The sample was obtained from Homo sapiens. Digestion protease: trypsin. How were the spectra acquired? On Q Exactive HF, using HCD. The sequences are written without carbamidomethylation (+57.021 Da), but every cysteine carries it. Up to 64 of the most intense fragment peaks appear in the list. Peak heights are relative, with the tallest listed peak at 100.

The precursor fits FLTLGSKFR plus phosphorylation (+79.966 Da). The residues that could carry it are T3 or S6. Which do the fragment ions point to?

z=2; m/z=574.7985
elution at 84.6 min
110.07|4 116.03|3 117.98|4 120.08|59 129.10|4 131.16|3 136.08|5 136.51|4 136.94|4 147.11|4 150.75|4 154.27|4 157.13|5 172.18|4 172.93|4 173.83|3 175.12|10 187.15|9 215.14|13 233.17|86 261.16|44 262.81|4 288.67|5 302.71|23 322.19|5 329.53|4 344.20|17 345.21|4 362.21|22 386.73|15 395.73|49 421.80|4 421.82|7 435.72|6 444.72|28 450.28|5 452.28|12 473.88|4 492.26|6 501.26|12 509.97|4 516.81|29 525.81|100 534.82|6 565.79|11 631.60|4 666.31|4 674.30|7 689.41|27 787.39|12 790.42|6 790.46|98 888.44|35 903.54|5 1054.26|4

A fit to b(3)+ at 362.21, y(5)+ at 674.30 and y(6)+ at 787.39 is obtained with S6 and not with T3. The modification resides on S6; written in full, FLTLGS[Phospho]KFR.

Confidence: high, 99%
What each peak is: 120.08 is immonium F, 175.12 is y(1)+, 187.15 is int(LT-CO), 215.14 is int(LT), 233.17 is a(2)+, 261.16 is b(2)+, 288.67 is y(5)-H3PO4++, 322.19 is y(2)+, 344.20 is b(3)-H2O+, 345.21 is y(6)-H3PO4++, 362.21 is b(3)+, 395.73 is y(7)-H3PO4++, 435.72 is y(7)-H2O++, 444.72 is y(7)++, 450.28 is y(3)+, 452.28 is y(8)-H3PO4++, 492.26 is y(8)-H2O++, 501.26 is y(8)++, 525.81 is parent-H3PO4++, 565.79 is parent-H2O++, 674.30 is y(5)+, 689.41 is y(6)-H3PO4+, 787.39 is y(6)+, 790.46 is y(7)-H3PO4+, 888.44 is y(7)+, 903.54 is y(8)-H3PO4+